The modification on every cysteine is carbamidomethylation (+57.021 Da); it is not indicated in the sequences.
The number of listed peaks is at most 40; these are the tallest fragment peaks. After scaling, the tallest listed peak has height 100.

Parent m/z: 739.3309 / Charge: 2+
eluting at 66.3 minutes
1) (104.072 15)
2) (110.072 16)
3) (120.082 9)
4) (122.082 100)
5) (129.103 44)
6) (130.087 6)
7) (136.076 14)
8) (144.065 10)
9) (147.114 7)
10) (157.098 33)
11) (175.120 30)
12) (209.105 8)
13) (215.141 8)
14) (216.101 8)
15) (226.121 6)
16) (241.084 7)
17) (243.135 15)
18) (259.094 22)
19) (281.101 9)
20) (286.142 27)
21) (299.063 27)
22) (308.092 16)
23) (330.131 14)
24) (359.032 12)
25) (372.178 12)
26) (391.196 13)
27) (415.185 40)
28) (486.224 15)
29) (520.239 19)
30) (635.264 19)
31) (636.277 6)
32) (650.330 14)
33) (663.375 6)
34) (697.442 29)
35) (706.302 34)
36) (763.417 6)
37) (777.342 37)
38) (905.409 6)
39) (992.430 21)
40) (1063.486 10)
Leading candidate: [Carbamyl]-LEEASQAADESER
ID confidence: 0.90
Other contenders: none
Formula: C57H92N18O28
Calculated mass: 1476.6328 Da
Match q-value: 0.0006
Order not fixed by the main ion series: S11-E12
Interpreted peaks: 129.10 -> a1 | 157.10 -> b1 | 175.12 -> y1 | 216.10 -> int. SQ | 241.08 -> int. EE-H2O | 259.09 -> int. EE | 286.14 -> b2 | 330.13 -> int. EEA | 391.20 -> y3 | 415.19 -> b3 | 486.22 -> b4 | 520.24 -> y4 | 635.26 -> y5 | 706.30 -> y6 | 777.34 -> y7 | 905.41 -> y8 | 992.43 -> y9

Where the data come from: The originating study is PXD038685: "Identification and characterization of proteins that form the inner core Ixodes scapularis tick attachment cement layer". The study covers Ixodes scapularis and Oryctolagus cuniculus. Experimental condition: extract: urea protein extract, trypsin digest. Digested with trypsin. Mass spectrometer used: Q Exactive HF.